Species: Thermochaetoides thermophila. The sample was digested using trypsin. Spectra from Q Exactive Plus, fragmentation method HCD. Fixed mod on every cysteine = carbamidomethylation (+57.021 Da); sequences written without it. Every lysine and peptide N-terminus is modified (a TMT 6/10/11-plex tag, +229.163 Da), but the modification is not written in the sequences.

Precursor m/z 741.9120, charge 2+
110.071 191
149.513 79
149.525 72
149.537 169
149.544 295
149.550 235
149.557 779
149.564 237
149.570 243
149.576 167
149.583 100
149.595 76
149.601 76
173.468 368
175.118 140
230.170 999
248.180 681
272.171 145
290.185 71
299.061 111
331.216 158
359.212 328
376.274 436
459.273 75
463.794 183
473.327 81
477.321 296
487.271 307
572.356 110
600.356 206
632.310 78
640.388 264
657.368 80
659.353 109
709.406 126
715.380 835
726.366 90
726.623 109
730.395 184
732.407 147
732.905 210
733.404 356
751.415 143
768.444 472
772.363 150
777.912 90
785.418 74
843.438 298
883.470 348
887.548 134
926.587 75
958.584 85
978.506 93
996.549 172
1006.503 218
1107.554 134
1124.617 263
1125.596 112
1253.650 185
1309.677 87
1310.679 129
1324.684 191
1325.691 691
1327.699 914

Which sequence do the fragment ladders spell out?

Precursor: m/z 741.9120; charge: 2+; neutral mass: 1481.809 Da.

y series, read from the C-terminus, starting from water plus a proton (19.018):
y1 376.274: +357.256 = K(+229.16)
y2 477.321: +101.047 = T
y3 640.388: +163.067 = Y
y4 768.444: +128.056 = Q
y5 883.470: +115.026 = D
y6 996.549: +113.079 = L/I
y7 1124.617: +128.068 = Q
MH+ exceeds the last y ion by 358.20, corresponding to E with the terminal +229.16

b-ion series, N-terminus onward, starting at 1.007 (a proton):
b1 359.212: +358.205 = E with the terminal +229.16
b2 487.271: +128.059 = Q
b3 600.356: +113.085 = L/I
b4 715.380: +115.024 = D
b5 843.438: +128.058 = Q
b6 1006.503: +163.065 = Y
b7 1107.554: +101.051 = T
MH+ less water exceeds the last b ion by 357.25, corresponding to K(+229.16)

Spectrum assigned to EQIDQYTK (calc. 1481.813 Da). The mass differences alone cannot distinguish L from I.

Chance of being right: 0.99
Explained peaks: cleaved tag at 230.170, a1 at 331.216, b1 at 359.212, y1 at 376.274, a2 at 459.273, y2 at 477.321, b2 at 487.271, a3 at 572.356, b3 at 600.356, y3 at 640.388, b4 at 715.380, parent-H2O++ at 732.905, parent-NH3++ at 733.404, y4-NH3 at 751.415, y4 at 768.444, b5 at 843.438, y5 at 883.470, a6 at 978.506, y6 at 996.549, b6 at 1006.503, b7 at 1107.554, y7 at 1124.617